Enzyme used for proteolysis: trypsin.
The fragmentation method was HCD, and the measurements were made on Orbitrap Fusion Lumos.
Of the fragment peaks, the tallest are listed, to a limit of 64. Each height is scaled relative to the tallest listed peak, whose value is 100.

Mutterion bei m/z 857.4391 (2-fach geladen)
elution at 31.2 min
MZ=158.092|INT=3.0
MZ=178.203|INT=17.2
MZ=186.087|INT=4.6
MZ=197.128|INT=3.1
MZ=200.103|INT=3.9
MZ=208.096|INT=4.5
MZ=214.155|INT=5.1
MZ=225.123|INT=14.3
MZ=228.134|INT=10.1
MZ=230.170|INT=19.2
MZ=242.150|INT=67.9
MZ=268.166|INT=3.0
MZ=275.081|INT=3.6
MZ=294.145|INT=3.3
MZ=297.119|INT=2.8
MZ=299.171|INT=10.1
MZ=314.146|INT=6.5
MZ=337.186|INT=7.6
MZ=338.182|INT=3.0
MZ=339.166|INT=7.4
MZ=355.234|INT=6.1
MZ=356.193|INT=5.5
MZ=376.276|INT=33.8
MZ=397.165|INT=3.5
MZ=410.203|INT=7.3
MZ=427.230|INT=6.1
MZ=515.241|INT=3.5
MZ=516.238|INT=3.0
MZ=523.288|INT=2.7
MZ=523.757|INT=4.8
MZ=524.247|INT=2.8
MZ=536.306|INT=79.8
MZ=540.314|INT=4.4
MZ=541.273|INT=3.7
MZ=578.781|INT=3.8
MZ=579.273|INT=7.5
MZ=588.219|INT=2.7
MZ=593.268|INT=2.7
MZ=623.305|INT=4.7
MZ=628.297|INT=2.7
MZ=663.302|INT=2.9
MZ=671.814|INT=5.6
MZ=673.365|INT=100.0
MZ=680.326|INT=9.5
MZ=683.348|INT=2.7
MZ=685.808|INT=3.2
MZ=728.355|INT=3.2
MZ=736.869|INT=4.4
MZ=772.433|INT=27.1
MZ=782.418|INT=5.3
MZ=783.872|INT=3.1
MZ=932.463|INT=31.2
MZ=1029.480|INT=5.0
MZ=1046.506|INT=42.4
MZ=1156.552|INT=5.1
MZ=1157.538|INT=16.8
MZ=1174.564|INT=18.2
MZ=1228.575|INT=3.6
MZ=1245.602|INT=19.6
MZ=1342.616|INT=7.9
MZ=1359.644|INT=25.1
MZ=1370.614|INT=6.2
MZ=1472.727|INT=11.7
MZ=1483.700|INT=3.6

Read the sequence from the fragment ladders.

In neutral form, the 2+ precursor at m/z 857.4391 has a mass of 1712.864 Da.

Here is the y series, read from the C-terminus and starting from water plus a proton (19.018):
y1 376.276: +357.258 = K(+229.16)
y2 536.306: +160.030 = C(+57.02)
y3 673.365: +137.059 = H
y4 772.433: +99.068 = V
y5 932.463: +160.030 = C(+57.02)
y6 1046.506: +114.043 = N
y7 1174.564: +128.058 = Q
y8 1245.602: +71.038 = A
y9 1359.644: +114.042 = N
y10 1472.727: +113.083 = L/I
Remainder from the last y ion to MH+: 241.14 = a gap that may be L/I + Q (this step gives no order)

b series, reading in from the N-terminus, initial value a proton (1.007):
b2 242.150: +241.143 = a gap that may be L/I + Q (this step gives no order)
b3 355.234: +113.084 = L/I
b5 540.314: +185.080 = a gap that may be A + N, or G + Q (this step gives no order)
b7 782.418: +242.104 = a gap that may be N + Q (this step gives no order)

Reading, N- to C-terminus: <gap 241.143>LNAQNC[+57.0215]VHC[+57.0215]K[+229.1629] (unresolved stretches are given as masses). Mass does not tell L from I, so L stands for either.

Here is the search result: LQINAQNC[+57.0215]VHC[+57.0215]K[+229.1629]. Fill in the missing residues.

241.143 Da is LQ, whose residues add up to 241.143.
The whole peptide comes to 1712.865 Da, against 1712.864 measured.

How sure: 0.99
Fragment assignments: 158.09 int(NA-CO), 186.09 int(NA), 200.10 int(AQ), 214.16 a2, 225.12 b2-NH3, 228.13 int(IN), 230.17 tag ion, 242.15 b2, 275.08 int(NC[+57.0215]), 299.17 int(INA), 314.15 int(NAQ), 355.23 b3, 356.19 int(QIN), 376.28 y1, 397.17 int(C[+57.0215]VH), 427.23 int(QINA), 515.24 y6-NH3++, 523.29 b5-NH3, 523.76 y6++, 536.31 y2, 540.31 b5, 579.27 y7-NH3++, 623.31 y8++, 671.81 y9-NH3++, 673.37 y3, 680.33 y9++, 728.36 y10-NH3++, 736.87 y10++, 772.43 y4, 782.42 b7, 932.46 y5, 1029.48 y6-NH3, 1046.51 y6, 1157.54 y7-NH3, 1174.56 y7, 1228.58 y8-NH3, 1245.60 y8, 1342.62 y9-NH3, 1359.64 y9, 1472.73 y10